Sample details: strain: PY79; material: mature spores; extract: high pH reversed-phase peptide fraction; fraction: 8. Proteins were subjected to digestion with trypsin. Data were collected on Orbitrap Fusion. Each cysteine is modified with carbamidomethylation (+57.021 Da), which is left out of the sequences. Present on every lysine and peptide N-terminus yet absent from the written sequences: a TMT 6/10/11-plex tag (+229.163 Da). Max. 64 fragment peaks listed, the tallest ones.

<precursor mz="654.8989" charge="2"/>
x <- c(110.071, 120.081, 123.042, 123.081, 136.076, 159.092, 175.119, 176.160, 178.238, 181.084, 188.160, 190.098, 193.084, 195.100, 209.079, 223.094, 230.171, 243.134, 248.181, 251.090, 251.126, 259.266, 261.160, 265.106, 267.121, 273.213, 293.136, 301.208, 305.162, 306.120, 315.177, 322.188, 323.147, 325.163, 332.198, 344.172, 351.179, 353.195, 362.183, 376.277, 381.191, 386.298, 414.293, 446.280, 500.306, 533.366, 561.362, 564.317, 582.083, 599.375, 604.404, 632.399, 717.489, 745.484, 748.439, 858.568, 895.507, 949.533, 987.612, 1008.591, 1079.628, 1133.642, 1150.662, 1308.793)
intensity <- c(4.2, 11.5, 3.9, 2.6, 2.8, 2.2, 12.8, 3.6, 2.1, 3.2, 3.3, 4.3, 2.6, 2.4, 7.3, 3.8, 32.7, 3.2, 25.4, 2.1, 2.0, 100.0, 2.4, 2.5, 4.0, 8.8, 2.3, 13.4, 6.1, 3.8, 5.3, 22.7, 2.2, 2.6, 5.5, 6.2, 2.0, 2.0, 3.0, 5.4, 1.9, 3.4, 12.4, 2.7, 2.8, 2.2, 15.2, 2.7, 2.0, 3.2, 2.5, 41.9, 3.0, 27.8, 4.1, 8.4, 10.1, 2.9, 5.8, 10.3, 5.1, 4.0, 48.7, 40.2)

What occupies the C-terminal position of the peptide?
Arginine (R)

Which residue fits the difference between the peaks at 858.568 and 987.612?
Between the peaks lies a gap of 129.044, matching glutamate (E), for which the residue mass is 129.043.

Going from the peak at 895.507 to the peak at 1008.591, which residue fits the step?
A gap of 113.084 fits leucine or isoleucine (L/I), residue mass 113.084.

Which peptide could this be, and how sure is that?
ALFAILEFR
Posterior probability: 99%
Alternatives: n/a

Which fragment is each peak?
F immonium at 120.081 | y1 at 175.119 | whole tag at 230.171 | a1 at 273.213 | b1 at 301.208 | y2-17 at 305.162 | y2 at 322.188 | int LFA at 332.198 | a2 at 386.298 | b2 at 414.293 | a3 at 533.366 | b3 at 561.362 | y4 at 564.317 | a4 at 604.404 | b4 at 632.399 | a5 at 717.489 | b5 at 745.484 | y6 at 748.439 | b6 at 858.568 | y7 at 895.507 | b7 at 987.612 | y8 at 1008.591 | parent at 1308.793

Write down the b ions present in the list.
b1, b2, b3, b4, b5, b6 and b7.

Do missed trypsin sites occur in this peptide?
Missed sites: 0.

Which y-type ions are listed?
y1, y2, y4, y6, y7 and y8.